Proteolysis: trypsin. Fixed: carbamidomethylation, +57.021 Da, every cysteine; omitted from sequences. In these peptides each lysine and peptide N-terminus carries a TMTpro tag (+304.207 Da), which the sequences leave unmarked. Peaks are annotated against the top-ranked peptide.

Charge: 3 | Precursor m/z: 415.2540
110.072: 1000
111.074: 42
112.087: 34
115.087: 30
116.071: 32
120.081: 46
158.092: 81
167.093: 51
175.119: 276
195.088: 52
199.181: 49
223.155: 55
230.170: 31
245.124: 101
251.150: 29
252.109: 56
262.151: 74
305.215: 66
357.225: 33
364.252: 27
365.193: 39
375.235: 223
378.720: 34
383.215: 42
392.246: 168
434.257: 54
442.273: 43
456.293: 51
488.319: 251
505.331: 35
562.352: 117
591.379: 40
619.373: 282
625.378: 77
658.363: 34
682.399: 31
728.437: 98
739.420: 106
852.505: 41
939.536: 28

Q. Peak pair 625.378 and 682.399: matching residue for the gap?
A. Observed difference: 57.021. Matching residue: glycine (G). Residue mass: 57.021.

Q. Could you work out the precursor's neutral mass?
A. In daltons, 1242.740, from (m/z − 1.00728) × 3.

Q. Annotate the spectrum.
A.
| m/z | ion |
|---|---|
| 110.072 | imm. H |
| 111.074 | imm. H 13C |
| 112.087 | imm. R-NH3 |
| 158.092 | y1-NH3 |
| 167.093 | internal GH-CO |
| 175.119 | y1 |
| 195.088 | internal GH |
| 223.155 | internal HI-CO |
| 245.124 | y2-NH3 |
| 251.150 | internal HI |
| 252.109 | internal GGH |
| 262.151 | y2 |
| 305.215 | intact tag |
| 357.225 | y3-H2O |
| 364.252 | a1 |
| 365.193 | internal LGGH |
| 375.235 | y3 |
| 378.720 | b5++ |
| 392.246 | b1 |
| 488.319 | y4 |
| 505.331 | b2 |
| 562.352 | b3 |
| 591.379 | a4 |
| 619.373 | b4 |
| 625.378 | y5 |
| 682.399 | y6 |
| 739.420 | y7 |
| 852.505 | y8 |

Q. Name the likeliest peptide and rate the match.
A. SLGGHIISR
Estimated confidence: confident, 99%